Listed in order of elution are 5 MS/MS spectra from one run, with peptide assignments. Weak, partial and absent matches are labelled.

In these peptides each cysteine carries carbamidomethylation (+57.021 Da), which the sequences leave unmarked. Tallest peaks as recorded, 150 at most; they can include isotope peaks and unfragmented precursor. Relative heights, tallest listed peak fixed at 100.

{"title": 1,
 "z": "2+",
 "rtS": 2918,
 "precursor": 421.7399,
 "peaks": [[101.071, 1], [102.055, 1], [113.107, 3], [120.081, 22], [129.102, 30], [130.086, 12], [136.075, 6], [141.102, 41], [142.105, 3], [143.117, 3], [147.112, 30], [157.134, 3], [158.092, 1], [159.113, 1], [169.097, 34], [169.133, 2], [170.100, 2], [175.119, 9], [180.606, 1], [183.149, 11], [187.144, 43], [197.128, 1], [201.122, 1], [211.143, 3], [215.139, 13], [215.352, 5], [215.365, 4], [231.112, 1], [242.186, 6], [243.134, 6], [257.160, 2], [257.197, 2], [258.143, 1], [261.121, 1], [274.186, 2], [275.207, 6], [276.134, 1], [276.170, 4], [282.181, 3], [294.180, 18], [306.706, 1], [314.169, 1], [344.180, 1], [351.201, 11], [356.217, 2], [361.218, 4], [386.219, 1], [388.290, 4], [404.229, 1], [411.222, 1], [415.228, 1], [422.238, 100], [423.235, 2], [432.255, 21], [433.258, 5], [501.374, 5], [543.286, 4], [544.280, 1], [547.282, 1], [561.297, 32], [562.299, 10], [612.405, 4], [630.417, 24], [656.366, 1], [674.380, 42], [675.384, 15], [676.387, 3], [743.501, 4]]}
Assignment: (+26.02)-AALEASVR
Match probability: 0.80
Fragment annotation: y1 175.12; y2 274.19; y3 361.22; y4 432.26; y5 561.30; y6 674.38; b2 169.10; b3 282.18; b4 411.22; y1-NH3 158.09; y2-NH3 257.16; y4-NH3 415.23; y5-H2O 543.29; y6-H2O 656.37; a2 141.10; int ASV 258.14; int ALE 314.17; E immonium 102.06; a2 iso1 142.11; b2 iso1 170.10; y4 iso1 433.26; y5 iso1 562.30; y6 iso1 675.38; y6 iso2 676.39

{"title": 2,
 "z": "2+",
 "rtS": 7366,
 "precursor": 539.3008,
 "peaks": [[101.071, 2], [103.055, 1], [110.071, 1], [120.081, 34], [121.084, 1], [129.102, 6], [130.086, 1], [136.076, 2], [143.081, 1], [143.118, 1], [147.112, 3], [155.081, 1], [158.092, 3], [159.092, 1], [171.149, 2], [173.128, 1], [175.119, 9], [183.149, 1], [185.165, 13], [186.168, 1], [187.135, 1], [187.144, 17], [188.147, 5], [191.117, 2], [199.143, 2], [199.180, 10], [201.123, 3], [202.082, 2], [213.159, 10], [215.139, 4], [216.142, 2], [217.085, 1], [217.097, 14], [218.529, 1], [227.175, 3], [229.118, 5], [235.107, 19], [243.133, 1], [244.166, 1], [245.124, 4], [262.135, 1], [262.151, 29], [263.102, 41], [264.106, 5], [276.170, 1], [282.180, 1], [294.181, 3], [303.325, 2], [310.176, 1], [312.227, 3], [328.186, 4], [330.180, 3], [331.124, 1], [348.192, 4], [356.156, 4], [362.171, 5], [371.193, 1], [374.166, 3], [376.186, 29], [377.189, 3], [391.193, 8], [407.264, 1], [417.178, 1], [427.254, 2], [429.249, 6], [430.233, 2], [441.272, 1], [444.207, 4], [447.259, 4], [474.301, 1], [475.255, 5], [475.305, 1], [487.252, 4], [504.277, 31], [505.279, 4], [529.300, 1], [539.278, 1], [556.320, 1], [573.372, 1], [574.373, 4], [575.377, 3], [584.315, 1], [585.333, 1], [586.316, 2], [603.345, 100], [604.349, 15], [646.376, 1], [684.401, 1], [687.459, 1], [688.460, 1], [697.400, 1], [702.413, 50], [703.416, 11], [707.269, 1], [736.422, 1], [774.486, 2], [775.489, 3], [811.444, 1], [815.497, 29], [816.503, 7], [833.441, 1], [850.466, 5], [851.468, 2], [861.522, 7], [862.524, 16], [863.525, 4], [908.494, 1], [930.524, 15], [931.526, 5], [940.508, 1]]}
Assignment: no peptide assigned

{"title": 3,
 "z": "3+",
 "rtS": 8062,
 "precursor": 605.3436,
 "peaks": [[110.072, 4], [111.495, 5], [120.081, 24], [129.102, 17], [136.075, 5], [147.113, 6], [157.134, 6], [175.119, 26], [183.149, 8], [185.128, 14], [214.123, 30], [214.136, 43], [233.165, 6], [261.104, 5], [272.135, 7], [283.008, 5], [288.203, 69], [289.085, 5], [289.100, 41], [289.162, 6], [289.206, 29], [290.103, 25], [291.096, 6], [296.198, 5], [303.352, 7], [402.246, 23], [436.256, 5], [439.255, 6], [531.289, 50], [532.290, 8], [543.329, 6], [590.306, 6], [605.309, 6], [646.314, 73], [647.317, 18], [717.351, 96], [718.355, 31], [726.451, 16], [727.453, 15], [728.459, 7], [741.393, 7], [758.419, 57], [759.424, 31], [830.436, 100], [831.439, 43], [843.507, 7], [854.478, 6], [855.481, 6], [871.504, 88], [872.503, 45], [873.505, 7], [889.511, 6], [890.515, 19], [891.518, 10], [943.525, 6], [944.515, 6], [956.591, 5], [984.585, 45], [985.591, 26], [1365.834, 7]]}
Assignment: K(+14.02)GPVFTNLLLADEINR
Match probability: 0.35
Fragment annotation: y1 175.12; y2 289.16; y3 402.25; y4 531.29; y5 646.31; y6 717.35; y7 830.44; y8 943.53; b5 543.33; b7 758.42; b8 871.50; b8 2+ 436.26; b9 984.59; y2-NH3 272.14; b7-NH3 741.39; b8-NH3 854.48; a8 843.51; a9 956.59; int LA-CO 157.13; int LA 185.13; F immonium 120.08; y4 iso1 532.29; y5 iso1 647.32; y6 iso1 718.36; b7 iso1 759.42; y7 iso1 831.44; b8-NH3 iso1 855.48; b8 iso1 872.50; b8 iso2 873.51; b9 iso1 985.59

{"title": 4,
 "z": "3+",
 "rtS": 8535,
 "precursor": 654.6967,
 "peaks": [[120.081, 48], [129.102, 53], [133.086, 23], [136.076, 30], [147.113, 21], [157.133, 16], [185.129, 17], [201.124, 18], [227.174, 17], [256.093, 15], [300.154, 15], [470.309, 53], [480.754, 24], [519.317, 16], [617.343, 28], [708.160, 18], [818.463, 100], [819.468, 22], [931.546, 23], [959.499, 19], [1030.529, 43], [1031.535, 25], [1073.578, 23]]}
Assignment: RTVIM(+15.99)LNDAIDAISTALK as its M+1 isotope
Match probability: 0.90
Elemental formula: C84H149N23O28S
Explained intensity: 70%
Protein match: Methyl-accepting chemotaxis sensory transducer (NAMH_0537, B9L8J5)
Order taken from the database: R1-I4, L6-D8, D11-I13, S14-L17
Fragment annotation: y1 147.11; y5 519.32; y8 818.46; y9 931.55; b4 470.31; b5 617.34; b8 959.50; b9 1030.53; y1-H2O 129.10; int AI-CO 157.13; int AI 185.13; int TV 201.12; int DAI 300.15; y8 iso1 819.47; b9 iso1 1031.54

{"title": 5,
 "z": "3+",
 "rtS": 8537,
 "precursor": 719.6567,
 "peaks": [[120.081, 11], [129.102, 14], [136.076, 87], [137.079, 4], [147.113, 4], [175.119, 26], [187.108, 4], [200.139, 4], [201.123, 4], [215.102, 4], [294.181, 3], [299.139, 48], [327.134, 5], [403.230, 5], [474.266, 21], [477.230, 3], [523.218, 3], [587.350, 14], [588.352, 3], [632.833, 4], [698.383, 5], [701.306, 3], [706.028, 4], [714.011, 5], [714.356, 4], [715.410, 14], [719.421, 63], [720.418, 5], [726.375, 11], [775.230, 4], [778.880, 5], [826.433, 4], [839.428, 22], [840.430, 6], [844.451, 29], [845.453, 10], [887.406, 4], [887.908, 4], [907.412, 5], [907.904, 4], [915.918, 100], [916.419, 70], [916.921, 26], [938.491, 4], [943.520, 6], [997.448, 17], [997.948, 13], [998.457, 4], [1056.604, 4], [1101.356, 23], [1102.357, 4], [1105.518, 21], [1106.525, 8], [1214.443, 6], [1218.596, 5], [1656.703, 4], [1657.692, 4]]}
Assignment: YYGGCEYADLVEQLAIDR + a sodium ion in place of a proton (+21.982 Da) (site open)
Match probability: 0.90
Protein match: Serine hydroxymethyltransferase (glyA, B9L9J3)
Fragment annotation: y1 175.12; y3 403.23; y4 474.27; y5 587.35; y5 2+ 294.18; y6 715.41; y7 844.45; y8 943.52; y9 1056.60; y11 2+ 632.83; y12 2+ 714.36; y13 2+ 778.88; y15 2+ 887.41; y16 2+ 915.92; y17 2+ 997.45; b2 327.13; b9 1101.36; b10 1214.44; y6-NH3 698.38; y7-H2O 826.43; y16-NH3 2+ 907.41; a2 299.14; Y immonium 136.08; Y immonium iso1 137.08; y5 iso1 588.35; y7 iso1 845.45; y15 2+ iso1 887.91; y16 2+ iso1 916.42; y16 2+ iso2 916.92; y17 2+ iso1 997.95; y17 2+ iso2 998.46; b9 iso1 1102.36

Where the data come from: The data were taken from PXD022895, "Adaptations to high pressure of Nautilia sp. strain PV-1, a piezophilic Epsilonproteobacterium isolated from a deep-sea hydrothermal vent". In terms of species, the sample is from Nautilia sp. PV-1. The study examines how hydrostatic pressure affects protein expression in a piezophilic, thermophilic, chemolithoautotrophic deep-sea vent bacterium. Cells were grown in a high-pressure continuous culture at high pressure (20 MPa) and low pressure, and in low-pressure batch culture, and compared by label-free spectral-counting proteomics with two biological and two technical replicates. Cells lysed in Laemmli buffer with sonication and urea, SDS-PAGE gel bands trypsin-digested, peptides desalted on a precolumn and separated on a 75 µm nano column; label-free spectral counting on Q Exactive HF with nanoelectrospray. Sample conditions: strain: PV-1; material: cells; genome: NZ_CP026530. The peptides come from proteins digested with trypsin. Source instrument: Q Exactive HF.